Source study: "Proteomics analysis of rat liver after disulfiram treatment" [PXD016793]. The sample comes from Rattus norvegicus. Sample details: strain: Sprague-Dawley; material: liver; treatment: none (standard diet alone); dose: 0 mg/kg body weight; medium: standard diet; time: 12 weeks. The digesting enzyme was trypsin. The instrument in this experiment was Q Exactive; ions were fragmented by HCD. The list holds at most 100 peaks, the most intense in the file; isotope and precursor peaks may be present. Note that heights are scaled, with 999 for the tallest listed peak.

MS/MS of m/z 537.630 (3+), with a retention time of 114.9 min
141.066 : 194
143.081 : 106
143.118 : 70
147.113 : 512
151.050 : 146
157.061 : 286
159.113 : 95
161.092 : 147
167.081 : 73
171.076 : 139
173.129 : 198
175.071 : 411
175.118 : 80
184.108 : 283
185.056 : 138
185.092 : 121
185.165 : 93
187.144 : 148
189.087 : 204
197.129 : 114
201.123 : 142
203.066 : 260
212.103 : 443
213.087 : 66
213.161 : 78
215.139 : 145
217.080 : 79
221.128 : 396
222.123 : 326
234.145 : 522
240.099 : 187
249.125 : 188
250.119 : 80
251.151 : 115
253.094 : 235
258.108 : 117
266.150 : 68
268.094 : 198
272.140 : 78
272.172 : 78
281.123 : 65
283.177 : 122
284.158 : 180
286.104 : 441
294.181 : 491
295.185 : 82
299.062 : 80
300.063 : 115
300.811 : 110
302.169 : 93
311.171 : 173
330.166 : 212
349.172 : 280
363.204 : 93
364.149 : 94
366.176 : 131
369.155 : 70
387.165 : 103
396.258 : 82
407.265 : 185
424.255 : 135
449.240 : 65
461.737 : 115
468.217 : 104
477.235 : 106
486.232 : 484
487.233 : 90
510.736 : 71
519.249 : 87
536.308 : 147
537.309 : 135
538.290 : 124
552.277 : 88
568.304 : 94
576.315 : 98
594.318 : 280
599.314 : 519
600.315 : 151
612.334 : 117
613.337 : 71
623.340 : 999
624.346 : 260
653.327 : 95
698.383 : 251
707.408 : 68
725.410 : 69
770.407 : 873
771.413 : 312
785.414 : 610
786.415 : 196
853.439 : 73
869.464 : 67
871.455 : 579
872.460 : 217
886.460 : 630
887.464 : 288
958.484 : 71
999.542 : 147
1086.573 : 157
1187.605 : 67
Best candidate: GT(-18.01)AVLTSLTSVLHDSK
Confidence: very likely
Modified residues: dehydration on T2
Chemical formula: C70H119N19O24
Calculated mass: 1609.8675 Da
Bond coverage: 14 of 15
Neutral mass: 1609.868 Da
Order taken from the database: G1-T2
Ion assignments:
886.460 → y_8
785.414 → y_7
234.145 → y_2
599.314 → y_5
147.113 → y_1
486.232 → y_4
212.103 → b_3
887.464 → y_8 M+1
184.108 → a_3
349.172 → y_3
594.318 → y_11²⁺
698.383 → y_6
786.415 → y_7 M+1
141.066 → b_2
284.158 → LTS-H2O internal
311.171 → b_4
1086.573 → y_10
600.315 → y_5 M+1
999.542 → y_9
424.255 → b_5
366.176 → LHD internal
283.177 → a_4
612.334 → b_7
468.217 → y_4-H2O
302.169 → LTS internal
487.233 → y_4 M+1
396.258 → a_5
613.337 → b_7 M+1
707.408 → b_8-H2O